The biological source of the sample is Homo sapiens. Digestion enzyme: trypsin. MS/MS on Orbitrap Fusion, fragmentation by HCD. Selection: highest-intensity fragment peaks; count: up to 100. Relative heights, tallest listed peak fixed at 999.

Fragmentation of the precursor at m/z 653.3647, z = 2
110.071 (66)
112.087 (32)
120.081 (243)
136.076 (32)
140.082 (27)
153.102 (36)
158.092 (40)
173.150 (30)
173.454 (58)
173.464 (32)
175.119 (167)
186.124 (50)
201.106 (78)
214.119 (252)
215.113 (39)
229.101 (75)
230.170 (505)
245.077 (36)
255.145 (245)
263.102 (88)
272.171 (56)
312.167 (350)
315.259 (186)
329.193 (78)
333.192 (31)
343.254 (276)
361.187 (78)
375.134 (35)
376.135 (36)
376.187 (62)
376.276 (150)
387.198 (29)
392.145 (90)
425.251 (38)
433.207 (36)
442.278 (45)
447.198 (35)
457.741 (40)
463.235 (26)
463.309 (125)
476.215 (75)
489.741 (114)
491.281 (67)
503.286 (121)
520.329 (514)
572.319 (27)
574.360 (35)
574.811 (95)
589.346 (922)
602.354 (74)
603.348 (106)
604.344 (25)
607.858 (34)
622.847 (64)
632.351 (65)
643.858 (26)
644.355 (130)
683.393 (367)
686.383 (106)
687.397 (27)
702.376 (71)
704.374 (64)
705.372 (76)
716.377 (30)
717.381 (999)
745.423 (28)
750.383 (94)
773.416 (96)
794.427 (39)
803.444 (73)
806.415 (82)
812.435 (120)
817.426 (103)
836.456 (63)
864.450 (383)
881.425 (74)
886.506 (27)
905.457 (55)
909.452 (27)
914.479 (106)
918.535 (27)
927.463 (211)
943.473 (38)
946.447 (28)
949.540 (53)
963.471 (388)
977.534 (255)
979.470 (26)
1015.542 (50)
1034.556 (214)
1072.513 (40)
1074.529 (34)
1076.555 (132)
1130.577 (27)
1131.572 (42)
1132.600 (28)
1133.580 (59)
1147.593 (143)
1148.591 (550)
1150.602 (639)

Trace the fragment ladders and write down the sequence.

Precursor m/z 653.3647, charge 2+, neutral mass 1304.715 Da.

y ladder as read from the C-terminus, with water plus a proton (19.018) as the base:
y1 175.119: +156.101 = R
y2 272.171: +97.052 = P
y3 329.193: +57.022 = G
y4 442.278: +113.085 = L/I
y5 589.346: +147.068 = F
y6 704.374: +115.028 = D
y7 803.444: +99.070 = V
y8 963.471: +160.027 = C(+57.02)
From the last y ion to the intact peptide (MH+): 342.25 = L/I with the terminal +229.16

b ladder, read from the N-terminal end, beginning with a proton (1.007):
b1 343.254: +342.247 = L/I with the terminal +229.16
b2 503.286: +160.032 = C(+57.02)
b3 602.354: +99.068 = V
b4 717.381: +115.027 = D
b5 864.450: +147.069 = F
b6 977.534: +113.084 = L/I
b7 1034.556: +57.022 = G
From the final b ion to the whole peptide (MH+ minus water): 253.16 = a gap, perhaps P + R

The assignment is (+229.16)-IC(+57.02)VDFLGPR, and calculation gives its mass as 1304.711 Da. Telling L from I takes more than these masses.

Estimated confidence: 99%
Explained peaks:
112.09	immonium R-NH3
120.08	immonium F
158.09	y1-NH3
175.12	y1
230.17	cleaved tag
255.15	y2-NH3
263.10	int DF
272.17	y2
312.17	y3-NH3
315.26	a1
329.19	y3
343.25	b1
375.13	int C(+57.02)VD
376.19	int DFL
425.25	y4-NH3
433.21	int DFLG
442.28	y4
503.29	b2
572.32	y5-NH3
574.36	a3
589.35	y5
602.35	b3
644.36	p-H2O++
704.37	y6
717.38	b4
803.44	y7
836.46	a5
864.45	b5
946.45	y8-NH3
949.54	a6
963.47	y8
977.53	b6
1034.56	b7